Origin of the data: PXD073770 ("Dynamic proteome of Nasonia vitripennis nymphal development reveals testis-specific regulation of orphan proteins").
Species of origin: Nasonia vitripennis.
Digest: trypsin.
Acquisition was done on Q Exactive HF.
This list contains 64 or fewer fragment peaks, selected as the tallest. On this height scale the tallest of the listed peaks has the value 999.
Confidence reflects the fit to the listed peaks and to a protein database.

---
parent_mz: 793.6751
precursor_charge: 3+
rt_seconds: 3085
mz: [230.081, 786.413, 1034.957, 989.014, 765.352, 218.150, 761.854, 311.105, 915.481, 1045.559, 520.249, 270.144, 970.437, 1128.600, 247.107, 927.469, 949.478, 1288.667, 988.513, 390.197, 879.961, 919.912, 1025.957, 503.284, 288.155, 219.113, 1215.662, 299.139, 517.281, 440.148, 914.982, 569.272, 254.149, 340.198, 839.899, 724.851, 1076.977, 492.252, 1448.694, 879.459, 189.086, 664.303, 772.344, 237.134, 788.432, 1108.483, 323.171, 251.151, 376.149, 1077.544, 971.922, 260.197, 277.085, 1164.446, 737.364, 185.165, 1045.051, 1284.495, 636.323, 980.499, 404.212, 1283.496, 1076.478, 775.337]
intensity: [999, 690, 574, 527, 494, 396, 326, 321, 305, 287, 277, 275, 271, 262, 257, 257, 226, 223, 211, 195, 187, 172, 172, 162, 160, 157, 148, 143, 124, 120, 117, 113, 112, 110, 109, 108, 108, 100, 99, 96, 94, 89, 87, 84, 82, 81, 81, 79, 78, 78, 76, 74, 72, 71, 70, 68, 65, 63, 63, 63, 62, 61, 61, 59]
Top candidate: YM(ox)ETC(cam)TEC(cam)PNKYPWLGDAK
Confidence in the match: 0.99
Lower-ranked matches: nothing close
Modifications: oxidation on M2, carbamidomethylation on C5 and carbamidomethylation on C8 | Theoretical neutral mass: 2378.0017 Da | Precursor mass error: +0.7 ppm | Bond coverage: 12 of 18 | Species: Nasonia vitripennis
Fragment annotation: y2 at 218.150; b2-64 at 247.107; b2 at 311.105; internal PNK at 340.198; b3-64 at 376.149; y4 at 390.197; b3 at 440.148; y5 at 503.284; internal PWLGD at 569.272; y11-17^2 at 636.323; y12^2 at 724.851; precursor-64^3 at 772.344; y7 at 786.413; y14^2 at 839.899; y15^2 at 919.912; y8 at 949.478; y16^2 at 970.437; y17-18^2 at 1025.957; y17^2 at 1034.957; y18-64^2 at 1076.478; y18-64^2+i at 1076.977; y18^2 at 1108.483; y11 at 1288.667; y12 at 1448.694